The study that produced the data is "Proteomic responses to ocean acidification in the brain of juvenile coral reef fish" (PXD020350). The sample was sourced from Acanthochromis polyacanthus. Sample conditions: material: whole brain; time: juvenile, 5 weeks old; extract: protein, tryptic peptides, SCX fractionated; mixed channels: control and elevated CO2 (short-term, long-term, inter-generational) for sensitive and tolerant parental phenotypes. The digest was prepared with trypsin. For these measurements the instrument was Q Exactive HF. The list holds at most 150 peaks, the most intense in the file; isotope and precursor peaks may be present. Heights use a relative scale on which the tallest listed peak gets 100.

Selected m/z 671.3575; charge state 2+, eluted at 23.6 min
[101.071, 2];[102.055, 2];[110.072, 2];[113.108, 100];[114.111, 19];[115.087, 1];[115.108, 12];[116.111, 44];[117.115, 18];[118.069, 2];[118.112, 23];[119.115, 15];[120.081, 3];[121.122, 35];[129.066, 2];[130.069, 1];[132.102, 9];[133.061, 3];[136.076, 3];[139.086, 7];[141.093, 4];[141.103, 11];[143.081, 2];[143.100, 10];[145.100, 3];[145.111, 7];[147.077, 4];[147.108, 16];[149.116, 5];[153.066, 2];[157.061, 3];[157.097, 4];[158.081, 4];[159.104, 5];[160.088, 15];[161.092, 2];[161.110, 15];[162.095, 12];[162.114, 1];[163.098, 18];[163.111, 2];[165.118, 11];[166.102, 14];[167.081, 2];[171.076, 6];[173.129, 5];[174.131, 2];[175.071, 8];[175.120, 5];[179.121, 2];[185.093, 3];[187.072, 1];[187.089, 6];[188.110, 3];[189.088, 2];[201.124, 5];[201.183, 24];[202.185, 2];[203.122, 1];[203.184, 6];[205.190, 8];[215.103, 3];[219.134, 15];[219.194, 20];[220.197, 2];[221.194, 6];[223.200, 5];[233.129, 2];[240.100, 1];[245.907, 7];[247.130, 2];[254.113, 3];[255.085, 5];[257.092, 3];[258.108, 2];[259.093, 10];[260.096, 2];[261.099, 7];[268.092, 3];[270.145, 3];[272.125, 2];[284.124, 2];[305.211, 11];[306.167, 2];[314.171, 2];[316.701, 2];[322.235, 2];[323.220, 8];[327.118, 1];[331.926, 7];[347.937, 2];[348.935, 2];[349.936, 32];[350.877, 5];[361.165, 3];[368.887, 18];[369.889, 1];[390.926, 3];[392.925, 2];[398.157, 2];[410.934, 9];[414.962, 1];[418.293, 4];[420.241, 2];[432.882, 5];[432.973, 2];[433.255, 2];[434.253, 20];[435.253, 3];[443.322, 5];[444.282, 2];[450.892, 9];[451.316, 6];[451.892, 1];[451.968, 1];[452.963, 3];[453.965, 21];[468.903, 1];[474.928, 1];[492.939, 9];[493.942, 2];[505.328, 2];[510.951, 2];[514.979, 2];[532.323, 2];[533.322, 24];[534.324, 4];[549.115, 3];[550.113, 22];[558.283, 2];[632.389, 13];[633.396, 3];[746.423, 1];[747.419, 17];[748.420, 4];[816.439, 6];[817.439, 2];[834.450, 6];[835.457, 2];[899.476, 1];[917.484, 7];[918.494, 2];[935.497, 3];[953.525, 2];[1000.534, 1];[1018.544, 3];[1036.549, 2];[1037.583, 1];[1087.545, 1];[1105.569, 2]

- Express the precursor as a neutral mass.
  Taking the proton mass 1.00728 off the m/z and then multiplying by 2 gives 1340.700 Da.

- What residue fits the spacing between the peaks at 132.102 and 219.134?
  They sit 87.032 apart, and that matches serine (S) (residue mass 87.032).

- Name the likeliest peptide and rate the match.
  (itraq8)-EVVDSTTSSL
P(correct): 99%

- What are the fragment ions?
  [(113.11, "reporter"), (116.11, "reporter"), (121.12, "reporter"), (533.32, "b2"), (118.11, "reporter"), (434.25, "b1"), (114.11, "reporter"), (117.12, "reporter"), (747.42, "b4"), (219.13, "y2"), (119.12, "reporter"), (632.39, "b3"), (115.11, "reporter"), (305.21, "cleaved tag"), (132.10, "y1"), (917.48, "b6-H2O"), (834.45, "b5"), (816.44, "b5-H2O"), (201.12, "y2-H2O"), (534.32, "b2 isotope"), (748.42, "b4 isotope"), (1018.54, "b7-H2O"), (935.50, "b6"), (633.40, "b3 isotope"), (435.25, "b1 isotope"), (918.49, "b6-H2O isotope"), (505.33, "a2"), (102.06, "immonium E"), (835.46, "b5 isotope"), (817.44, "b5-H2O isotope"), (1105.57, "b8-H2O"), (1036.55, "b7"), (306.17, "y3")]

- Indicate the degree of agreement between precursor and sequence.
  Calculation gives m/z 671.3562, hence an error of +2.0 ppm.